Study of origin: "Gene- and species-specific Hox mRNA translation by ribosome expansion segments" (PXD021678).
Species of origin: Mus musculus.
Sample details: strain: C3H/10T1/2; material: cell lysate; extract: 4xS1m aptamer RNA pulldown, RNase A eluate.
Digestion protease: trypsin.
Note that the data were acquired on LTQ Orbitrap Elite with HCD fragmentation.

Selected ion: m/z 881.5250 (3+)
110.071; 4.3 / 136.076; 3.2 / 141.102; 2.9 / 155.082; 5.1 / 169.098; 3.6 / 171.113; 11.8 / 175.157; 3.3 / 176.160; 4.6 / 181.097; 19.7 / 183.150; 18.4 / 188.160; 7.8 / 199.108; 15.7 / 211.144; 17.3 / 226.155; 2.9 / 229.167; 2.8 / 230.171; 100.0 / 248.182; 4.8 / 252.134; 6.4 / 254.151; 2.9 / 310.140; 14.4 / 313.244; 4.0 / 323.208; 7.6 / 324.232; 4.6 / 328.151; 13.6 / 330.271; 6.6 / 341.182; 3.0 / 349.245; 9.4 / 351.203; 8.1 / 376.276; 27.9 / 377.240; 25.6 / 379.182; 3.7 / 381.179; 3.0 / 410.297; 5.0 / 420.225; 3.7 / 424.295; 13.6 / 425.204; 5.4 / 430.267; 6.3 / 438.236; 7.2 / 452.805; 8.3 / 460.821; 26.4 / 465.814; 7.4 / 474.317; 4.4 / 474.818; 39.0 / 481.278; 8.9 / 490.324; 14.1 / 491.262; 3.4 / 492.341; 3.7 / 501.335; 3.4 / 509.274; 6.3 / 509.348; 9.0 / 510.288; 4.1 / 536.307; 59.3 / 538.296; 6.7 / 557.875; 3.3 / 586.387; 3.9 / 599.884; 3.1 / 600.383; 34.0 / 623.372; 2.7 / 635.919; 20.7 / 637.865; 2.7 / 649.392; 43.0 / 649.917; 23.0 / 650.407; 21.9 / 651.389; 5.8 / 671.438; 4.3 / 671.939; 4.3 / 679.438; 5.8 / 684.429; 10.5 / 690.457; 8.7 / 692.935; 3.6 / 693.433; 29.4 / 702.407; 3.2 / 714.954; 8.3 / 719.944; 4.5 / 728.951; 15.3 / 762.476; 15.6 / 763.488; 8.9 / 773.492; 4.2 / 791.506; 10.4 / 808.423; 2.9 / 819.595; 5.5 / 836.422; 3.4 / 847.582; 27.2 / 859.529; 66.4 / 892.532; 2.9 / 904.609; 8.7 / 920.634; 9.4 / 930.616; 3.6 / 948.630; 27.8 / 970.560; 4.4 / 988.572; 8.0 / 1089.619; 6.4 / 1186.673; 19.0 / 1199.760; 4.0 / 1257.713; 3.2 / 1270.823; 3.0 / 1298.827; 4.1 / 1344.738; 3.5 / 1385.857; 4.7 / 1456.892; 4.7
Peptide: [+229.1629]-FIK[+229.1629]TPPGVSAPTEPLLC[+57.0215]K[+229.1629]
Est. probability: 99%
PTMs: a TMT 6/10/11-plex tag on the N-terminus, a TMT 6/10/11-plex tag on K3, carbamidomethylation on C17 and a TMT 6/10/11-plex tag on K18 | Molecular formula: C114[13C]12H207N24[15N]3O31S | Monoisotopic mass: 2641.5486 Da | Explained intensity: 74% | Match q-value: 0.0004 | Protein: RNA-binding motif, single-stranded-interacting protein 1 (Rbms1, Q91W59) | Organism: Mus musculus | Order taken from the database: P5-G7
Peak assignments:
y(1)	376.276
y(2)	536.307
y(3)	649.392
y(4)	762.476
y(5)	859.529
y(5)²⁺	430.267
y(6)	988.572
y(7)	1089.619
y(8)	1186.673
y(9)	1257.713
y(10)	1344.738
b(1)	377.240
b(2)	490.324
b(3)	847.582
b(3)²⁺	424.295
b(4)	948.630
b(4)²⁺	474.818
b(7)	1199.760
b(7)²⁺	600.383
b(8)	1298.827
b(8)²⁺	649.917
b(9)	1385.857
b(9)²⁺	693.433
b(10)	1456.892
b(10)²⁺	728.951
y(6)-H2O	970.560
b(4)-H2O	930.616
b(4)-H2O²⁺	465.814
b(9)-H2O²⁺	684.429
b(10)-H2O²⁺	719.944
a(1)	349.245
a(3)	819.595
a(4)	920.634
a(8)	1270.823
internal-AP-CO	141.102
internal-PG	155.082
internal-AP	169.098
internal-TP-CO	171.113
internal-TP-H2O	181.097
internal-PL-CO	183.150
internal-TP	199.108
internal-PL	211.144
internal-PPG	252.134
internal-PGV	254.151
internal-PTE-H2O	310.140
internal-PTE	328.151
internal-PGVS	341.182
internal-PPGV	351.203
internal-PTEP	425.204
internal-PPGVS	438.236
internal-PPGVSA	509.274
cleaved tag	230.171